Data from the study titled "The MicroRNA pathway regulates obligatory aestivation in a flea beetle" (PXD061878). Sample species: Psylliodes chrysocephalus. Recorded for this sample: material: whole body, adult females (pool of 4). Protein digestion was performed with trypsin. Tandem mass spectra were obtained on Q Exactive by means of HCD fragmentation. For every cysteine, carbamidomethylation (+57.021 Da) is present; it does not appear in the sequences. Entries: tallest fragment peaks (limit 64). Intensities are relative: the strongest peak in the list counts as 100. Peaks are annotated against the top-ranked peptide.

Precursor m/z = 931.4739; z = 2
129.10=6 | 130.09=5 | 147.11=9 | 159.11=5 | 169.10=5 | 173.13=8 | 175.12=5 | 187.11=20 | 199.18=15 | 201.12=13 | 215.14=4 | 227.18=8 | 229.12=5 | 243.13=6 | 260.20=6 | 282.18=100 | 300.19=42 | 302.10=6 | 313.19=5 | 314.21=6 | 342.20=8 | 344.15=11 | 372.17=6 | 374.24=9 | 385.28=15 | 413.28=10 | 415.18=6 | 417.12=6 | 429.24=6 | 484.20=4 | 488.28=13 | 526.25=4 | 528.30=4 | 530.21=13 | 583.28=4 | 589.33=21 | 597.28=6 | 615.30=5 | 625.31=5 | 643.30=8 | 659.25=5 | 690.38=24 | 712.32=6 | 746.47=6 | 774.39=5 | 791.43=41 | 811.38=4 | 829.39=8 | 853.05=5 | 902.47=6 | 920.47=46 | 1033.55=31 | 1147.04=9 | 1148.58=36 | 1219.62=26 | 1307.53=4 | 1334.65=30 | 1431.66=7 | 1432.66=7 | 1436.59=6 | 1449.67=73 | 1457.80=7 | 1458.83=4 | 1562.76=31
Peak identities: 147.11 y1 +K, 260.20 y2 +L, 374.24 y3 +N, 488.28 y4 +N, 589.33 y5 +T, 690.38 y6 +T, 791.43 y7 +T, 920.47 y8 +E, 1033.55 y9 +L, 1148.58 y10 +D, 1219.62 y11 +A, 1334.65 y12 +D, 1449.67 y13 +D, 1562.76 y14 +I, 187.11 b2 +VS, 300.19 b3 +I, 413.28 b4 +I, 528.30 b5 +D, 829.39 b8 +DAD, 129.10 y1-H2O, 130.09 y1-NH3, 902.47 y8-H2O, 1431.66 y13-H2O, 1432.66 y13-NH3, 169.10 b2-H2O, 282.18 b3-H2O, 811.38 b8-H2O, 159.11 a2, 385.28 a4, 173.13 internal SI-CO, 199.18 internal II-CO, 201.12 internal SI, 215.14 internal LE-CO, 227.18 internal II, 229.12 internal ID, 243.13 internal LE, 302.10 internal DDA, 314.21 internal SII, 342.20 internal IID, 344.15 internal IDD, 417.12 internal DDAD
Shortlist:
  VSIIDDADLETTTNNLK - secure, 99%
Modifications: none
Chemical formula: C78H132N20O32
Calculated monoisotopic mass: 1860.9317 Da
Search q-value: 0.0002
Precursor neutral mass: 1860.933 Da